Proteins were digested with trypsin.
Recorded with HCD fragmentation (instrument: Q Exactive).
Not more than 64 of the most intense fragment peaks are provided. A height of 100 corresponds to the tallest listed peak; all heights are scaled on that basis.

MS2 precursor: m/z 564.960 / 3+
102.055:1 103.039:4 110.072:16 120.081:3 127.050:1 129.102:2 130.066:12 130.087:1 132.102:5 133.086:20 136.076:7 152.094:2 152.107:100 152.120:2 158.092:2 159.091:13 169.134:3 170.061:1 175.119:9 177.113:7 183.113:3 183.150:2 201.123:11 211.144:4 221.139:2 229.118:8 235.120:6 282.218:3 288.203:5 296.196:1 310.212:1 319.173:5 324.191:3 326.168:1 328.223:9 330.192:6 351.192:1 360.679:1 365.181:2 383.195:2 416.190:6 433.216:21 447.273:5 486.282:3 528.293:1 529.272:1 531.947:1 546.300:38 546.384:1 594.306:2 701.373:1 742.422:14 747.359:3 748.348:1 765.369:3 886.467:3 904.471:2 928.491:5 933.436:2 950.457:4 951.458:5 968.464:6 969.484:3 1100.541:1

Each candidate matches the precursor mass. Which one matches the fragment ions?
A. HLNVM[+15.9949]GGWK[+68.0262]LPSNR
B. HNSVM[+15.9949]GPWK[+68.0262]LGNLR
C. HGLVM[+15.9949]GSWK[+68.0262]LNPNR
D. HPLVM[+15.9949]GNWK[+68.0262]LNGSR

D; HPLVM[+15.9949]GNWK[+68.0262]LNGSR.

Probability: 99%
Interpreted peaks: 546.300 [y5], 433.216 [y4], 110.072 [H immonium], 742.422 [y6], 159.091 [W immonium], 175.119 [y1], 330.192 [b3-H2O], 416.190 [y4-NH3], 235.120 [b2], 447.273 [b4], 951.458 [b8], 319.173 [y3], 928.491 [y7], 211.144 [int PL], 765.369 [b7], 282.218 [int K[+68.0262]L-CO], 747.359 [b7-H2O], 158.092 [y1-NH3], 933.436 [b8-H2O], 594.306 [b5], 183.150 [int PL-CO], 383.195 [b7 2+], 529.272 [y5-NH3], 701.373 [b7-CH4SO], 326.168 [b6 2+], 528.293 [y5-H2O], 310.212 [int K[+68.0262]L], 748.348 [b7-NH3]